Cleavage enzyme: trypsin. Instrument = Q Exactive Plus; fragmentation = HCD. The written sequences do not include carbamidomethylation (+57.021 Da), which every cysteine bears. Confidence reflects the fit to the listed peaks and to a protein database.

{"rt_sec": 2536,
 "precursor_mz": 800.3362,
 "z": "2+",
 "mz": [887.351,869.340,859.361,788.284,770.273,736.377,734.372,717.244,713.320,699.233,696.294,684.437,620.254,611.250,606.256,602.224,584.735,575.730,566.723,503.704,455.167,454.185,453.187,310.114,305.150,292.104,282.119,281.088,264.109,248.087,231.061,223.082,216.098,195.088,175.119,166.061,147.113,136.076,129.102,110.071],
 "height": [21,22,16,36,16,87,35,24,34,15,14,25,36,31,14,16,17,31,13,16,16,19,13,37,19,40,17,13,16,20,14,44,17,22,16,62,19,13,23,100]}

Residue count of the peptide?
Length: 15 residues.

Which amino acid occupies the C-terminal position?
Aspartate (D).

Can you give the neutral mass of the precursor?
In daltons, 1598.658, from (m/z − 1.00728) × 2.

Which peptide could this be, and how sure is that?
[Formyl]-HGSYEDAVHSGALND
Posterior probability: 0.90

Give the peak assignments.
{"imm. H": 110.071, "imm. Y": 136.076, "b1": 166.061, "a2": 195.088, "int(SGA)": 216.098, "b2": 223.082, "y2-NH3": 231.061, "y2": 248.087, "a3": 282.119, "b3-H2O": 292.104, "b3": 310.114, "b4-H2O": 455.167, "b9-H2O(2+)": 503.704, "b11-H2O(2+)": 575.730, "b11(2+)": 584.735, "b5": 602.224, "b12-H2O(2+)": 611.250, "b12(2+)": 620.254, "y7-NH3": 696.294, "b6-H2O": 699.233, "y7": 713.320, "b6": 717.244, "b7-H2O": 770.273, "b7": 788.284, "a8": 859.361, "b8-H2O": 869.340, "b8": 887.351}

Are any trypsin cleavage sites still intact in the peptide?
No missed sites.